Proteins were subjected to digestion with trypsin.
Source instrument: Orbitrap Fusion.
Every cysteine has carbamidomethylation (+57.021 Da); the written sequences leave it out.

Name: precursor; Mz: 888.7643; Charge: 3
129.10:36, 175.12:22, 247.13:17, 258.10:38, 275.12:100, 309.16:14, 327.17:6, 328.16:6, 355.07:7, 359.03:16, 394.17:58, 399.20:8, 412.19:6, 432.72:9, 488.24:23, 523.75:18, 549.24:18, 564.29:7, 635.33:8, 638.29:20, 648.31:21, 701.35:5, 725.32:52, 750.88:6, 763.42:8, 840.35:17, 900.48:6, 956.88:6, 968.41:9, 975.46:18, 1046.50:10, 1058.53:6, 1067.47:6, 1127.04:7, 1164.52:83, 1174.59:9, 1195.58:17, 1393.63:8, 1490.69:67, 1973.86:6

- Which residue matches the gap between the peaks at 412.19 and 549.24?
  The gap is 137.05, which matches histidine (H), residue mass 137.06.

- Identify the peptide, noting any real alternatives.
  HHHHVAGAQAKPTQPVQDSGYQDR
Confidence: 0.99

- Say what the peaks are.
  175.12 is y1; 638.29 is y5; 725.32 is y6; 840.35 is y7; 968.41 is y8; 1067.47 is y9; 1164.52 is y10; 1393.63 is y12; 1490.69 is y13; 1058.53 is y20²⁺; 1127.04 is y21²⁺; 1195.58 is y22²⁺; 275.12 is b2; 412.19 is b3; 549.24 is b4; 648.31 is b5; 975.46 is b9; 488.24 is b9²⁺; 1046.50 is b10; 523.75 is b10²⁺; 1174.59 is b11; 750.88 is b14²⁺; 394.17 is b3-H2O; 247.13 is a2; 309.16 is int. PTQ-H2O; 327.17 is int. PTQ; 328.16 is int. AGAQ

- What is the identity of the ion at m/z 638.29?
  Peak m/z 638.29 -> y5: the last 5 residues (GYQDR), charge 1+.

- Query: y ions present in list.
  y1, y5, y6, y7, y8, y9, y10, y12, y13, y20, y21 and y22.

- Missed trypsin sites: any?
  No missed cleavages.